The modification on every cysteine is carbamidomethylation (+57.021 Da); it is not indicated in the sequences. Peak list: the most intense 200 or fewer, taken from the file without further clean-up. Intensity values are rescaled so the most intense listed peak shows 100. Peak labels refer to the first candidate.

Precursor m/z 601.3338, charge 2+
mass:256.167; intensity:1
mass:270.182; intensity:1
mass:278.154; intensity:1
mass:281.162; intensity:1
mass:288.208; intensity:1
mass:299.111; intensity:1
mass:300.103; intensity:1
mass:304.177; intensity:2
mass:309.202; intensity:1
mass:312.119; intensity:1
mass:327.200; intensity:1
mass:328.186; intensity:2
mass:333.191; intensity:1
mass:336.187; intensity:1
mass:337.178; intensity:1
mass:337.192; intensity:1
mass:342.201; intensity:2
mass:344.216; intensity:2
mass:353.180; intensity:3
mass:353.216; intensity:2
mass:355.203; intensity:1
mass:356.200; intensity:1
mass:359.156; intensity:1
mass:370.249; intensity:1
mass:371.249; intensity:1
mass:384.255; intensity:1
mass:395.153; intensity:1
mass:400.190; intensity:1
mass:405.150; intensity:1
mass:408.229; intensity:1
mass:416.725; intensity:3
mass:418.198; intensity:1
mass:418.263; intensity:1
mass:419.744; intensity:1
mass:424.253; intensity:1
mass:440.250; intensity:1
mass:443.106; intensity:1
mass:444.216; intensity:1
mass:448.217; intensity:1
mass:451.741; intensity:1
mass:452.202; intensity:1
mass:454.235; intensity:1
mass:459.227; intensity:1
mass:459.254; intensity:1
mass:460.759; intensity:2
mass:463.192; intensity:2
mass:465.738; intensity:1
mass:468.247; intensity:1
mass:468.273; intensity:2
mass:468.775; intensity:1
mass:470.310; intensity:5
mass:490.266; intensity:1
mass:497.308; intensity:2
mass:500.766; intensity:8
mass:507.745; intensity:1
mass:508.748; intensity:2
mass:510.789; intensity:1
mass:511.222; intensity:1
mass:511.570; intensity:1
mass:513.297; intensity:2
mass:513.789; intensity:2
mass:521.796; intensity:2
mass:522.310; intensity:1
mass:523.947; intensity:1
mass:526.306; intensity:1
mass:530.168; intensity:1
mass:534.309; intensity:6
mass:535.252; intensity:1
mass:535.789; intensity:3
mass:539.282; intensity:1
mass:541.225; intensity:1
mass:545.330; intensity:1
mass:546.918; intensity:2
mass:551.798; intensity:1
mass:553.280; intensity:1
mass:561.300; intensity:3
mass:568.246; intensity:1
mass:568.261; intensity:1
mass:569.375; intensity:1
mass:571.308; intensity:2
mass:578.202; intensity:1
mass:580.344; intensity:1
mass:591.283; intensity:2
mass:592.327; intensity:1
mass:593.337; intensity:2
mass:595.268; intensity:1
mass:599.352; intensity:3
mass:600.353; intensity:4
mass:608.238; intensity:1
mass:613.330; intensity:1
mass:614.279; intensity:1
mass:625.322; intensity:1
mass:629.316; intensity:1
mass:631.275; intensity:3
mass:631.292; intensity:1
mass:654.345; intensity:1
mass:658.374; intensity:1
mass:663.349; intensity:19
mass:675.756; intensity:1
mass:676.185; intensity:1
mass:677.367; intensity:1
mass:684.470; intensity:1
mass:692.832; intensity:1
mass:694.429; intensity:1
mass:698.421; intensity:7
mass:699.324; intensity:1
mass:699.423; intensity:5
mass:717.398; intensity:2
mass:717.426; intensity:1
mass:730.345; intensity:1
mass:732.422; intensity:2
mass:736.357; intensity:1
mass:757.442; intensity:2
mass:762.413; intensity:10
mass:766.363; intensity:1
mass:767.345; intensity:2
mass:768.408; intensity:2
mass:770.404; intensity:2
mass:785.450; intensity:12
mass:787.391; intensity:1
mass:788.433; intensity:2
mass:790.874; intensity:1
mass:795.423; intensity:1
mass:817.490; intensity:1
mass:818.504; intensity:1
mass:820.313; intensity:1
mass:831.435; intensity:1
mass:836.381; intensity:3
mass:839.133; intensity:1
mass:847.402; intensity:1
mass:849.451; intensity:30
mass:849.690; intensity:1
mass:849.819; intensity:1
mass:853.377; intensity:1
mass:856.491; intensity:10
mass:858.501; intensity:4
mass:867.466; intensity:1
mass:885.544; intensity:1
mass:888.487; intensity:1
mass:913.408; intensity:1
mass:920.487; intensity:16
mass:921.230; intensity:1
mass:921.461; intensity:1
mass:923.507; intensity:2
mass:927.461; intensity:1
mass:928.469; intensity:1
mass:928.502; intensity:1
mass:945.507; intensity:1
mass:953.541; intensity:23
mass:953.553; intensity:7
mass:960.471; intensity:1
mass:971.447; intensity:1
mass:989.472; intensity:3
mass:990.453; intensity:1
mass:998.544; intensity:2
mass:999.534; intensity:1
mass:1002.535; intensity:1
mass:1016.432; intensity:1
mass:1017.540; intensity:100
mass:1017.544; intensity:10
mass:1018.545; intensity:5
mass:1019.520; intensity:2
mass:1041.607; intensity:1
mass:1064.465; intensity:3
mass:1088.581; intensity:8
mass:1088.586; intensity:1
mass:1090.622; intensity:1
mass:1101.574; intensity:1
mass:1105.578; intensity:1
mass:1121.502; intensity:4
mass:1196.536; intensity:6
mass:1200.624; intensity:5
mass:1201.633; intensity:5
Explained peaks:
ion	m/z
y2 +LR	288.208
y4 +M[Oxidation]V	534.309
y5 +E	663.349
y6 +V	762.413
y7 +S	849.451
y8 +A	920.487
y9 +P	1017.540
y10 +A	1088.581
b4	353.216
b5 +S	440.250
y3-NH3	370.249
y4-CH4SO	470.310
y5-CH4SO	599.352
y6-CH4SO	698.421
y7-CH4SO	785.450
y7-H2O	831.435
y8-CH4SO	856.491
y8-H2O++	451.741
y9-CH4SO	953.541
y9-H2O	999.534
y9-NH3++	500.766
y10-H2O++	535.789
p-H2O++	592.327
int(PASVEM[Oxidation])	631.275
y3-NH3 isotope	371.249
y6-CH4SO isotope	699.423
y9 isotope	1018.545
Ranked matches: {"LAPASVEM[Oxidation]VLR": "99%"}
Theoretical neutral mass: 1200.6536 Da
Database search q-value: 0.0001
Source protein: Uncharacterized protein (CCNA_02395, A0A0H3C9P1)
Protein positions: 5-15
Organism: Caulobacter vibrioides
Precursor neutral mass: 1200.653 Da

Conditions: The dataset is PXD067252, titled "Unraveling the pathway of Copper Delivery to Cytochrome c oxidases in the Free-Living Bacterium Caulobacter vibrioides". Sample organism: Caulobacter vibrioides NA1000. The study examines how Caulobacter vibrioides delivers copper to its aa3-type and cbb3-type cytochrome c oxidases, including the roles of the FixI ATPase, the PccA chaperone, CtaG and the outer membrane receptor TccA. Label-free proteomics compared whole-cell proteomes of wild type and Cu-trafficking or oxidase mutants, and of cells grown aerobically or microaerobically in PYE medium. Protein cleavage by trypsin. Data were collected on timsTOF Pro.